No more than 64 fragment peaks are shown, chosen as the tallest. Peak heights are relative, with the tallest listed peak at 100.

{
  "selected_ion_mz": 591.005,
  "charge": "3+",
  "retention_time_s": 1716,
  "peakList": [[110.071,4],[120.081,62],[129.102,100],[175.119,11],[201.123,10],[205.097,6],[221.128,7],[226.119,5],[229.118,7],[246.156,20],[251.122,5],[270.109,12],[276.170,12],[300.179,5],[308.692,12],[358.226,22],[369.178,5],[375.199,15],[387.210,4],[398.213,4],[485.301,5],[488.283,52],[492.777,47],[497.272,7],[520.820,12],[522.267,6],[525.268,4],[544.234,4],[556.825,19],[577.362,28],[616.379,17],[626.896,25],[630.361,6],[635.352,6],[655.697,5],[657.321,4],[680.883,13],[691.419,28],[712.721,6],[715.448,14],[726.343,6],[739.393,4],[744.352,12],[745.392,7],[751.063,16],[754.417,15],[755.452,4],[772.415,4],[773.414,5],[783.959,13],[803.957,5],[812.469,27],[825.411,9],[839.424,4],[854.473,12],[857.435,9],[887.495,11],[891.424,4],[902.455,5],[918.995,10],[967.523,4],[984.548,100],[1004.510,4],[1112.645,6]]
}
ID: FGGQEVIAGNIIIRQR (confident, 99%)
Chemical formula: C78H131N25O22
Calculated monoisotopic mass: 1769.9901 Da
Intensity explained: 24%
Source protein: Large ribosomal subunit protein bL27 (rpmA, B2UNV3)
Taxon: Akkermansia muciniphila
Order not fixed by the main ion series: G9-Q15
Annotated peaks: 175.119 is y1 +R; 485.301 is y8²⁺; 520.820 is y9²⁺ +A; 577.362 is y10²⁺ +I; 626.896 is y11²⁺ +V; 691.419 is y12²⁺ +E; 755.452 is y13²⁺ +Q; 783.959 is y14²⁺ +G; 812.469 is y15²⁺ +G; 205.097 is b2 +FG; 803.957 is y15-NH3²⁺; 120.081 is imm. F
Probably co-isolated: IDGNKESLFTFKPGDVKLEAR, 4+, precursor 591.82. Ions: 229.118 is b2; 246.156 is y2; 375.199 is y3; 488.283 is y4; 616.379 is y5; 657.321 is b6; 715.448 is y6; 744.352 is b7; 857.435 is b8; 887.495 is y8; 984.548 is y9; 1004.510 is b9; 1112.645 is y10

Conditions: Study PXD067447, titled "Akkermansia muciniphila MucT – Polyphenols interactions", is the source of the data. The sample material stems from Akkermansia muciniphila ATCC BAA-835. Sample conditions: strain: MucT (ATCC BAA-835); material: cells; medium: basal medium; treatment: vehicle control; time: 21 h. Enzyme: trypsin. Peptides were fragmented with HCD and the spectra were recorded on Orbitrap Exploris 480.